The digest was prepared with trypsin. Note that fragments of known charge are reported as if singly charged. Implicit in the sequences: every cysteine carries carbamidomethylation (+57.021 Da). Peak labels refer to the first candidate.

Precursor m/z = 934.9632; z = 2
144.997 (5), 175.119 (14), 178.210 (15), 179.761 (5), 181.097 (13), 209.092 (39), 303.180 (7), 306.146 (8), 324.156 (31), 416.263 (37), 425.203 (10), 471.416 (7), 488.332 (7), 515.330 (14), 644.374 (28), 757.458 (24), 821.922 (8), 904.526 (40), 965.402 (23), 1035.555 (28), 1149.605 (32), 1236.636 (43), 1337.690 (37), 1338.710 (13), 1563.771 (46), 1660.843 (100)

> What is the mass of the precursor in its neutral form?
1867.912 Da, which is the difference m/z − 1.00728 multiplied by 2.

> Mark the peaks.
175.119 y1
181.097 a2
209.092 b2
303.180 y2
306.146 b3
324.156 PPE internal
416.263 y3
425.203 PPET internal
515.330 y4
644.374 y5
757.458 y6
821.922 y14-H2O^2+
904.526 y7
965.402 b9
1035.555 y8
1149.605 y9
1236.636 y10
1337.690 y11
1563.771 y13
1660.843 y14

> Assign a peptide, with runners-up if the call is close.
(pyro)-QPPPETSNMFIEVLQR
Reliability: 0.99

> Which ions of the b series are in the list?
b2, b3 and b9.

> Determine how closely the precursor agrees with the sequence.
Theoretical m/z = 934.9642, thus error = -1.1 ppm.

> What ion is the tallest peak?
That peak, m/z 1660.843, is y14: the last 14 residues (PPETSNMFIEVLQR), charge 1+.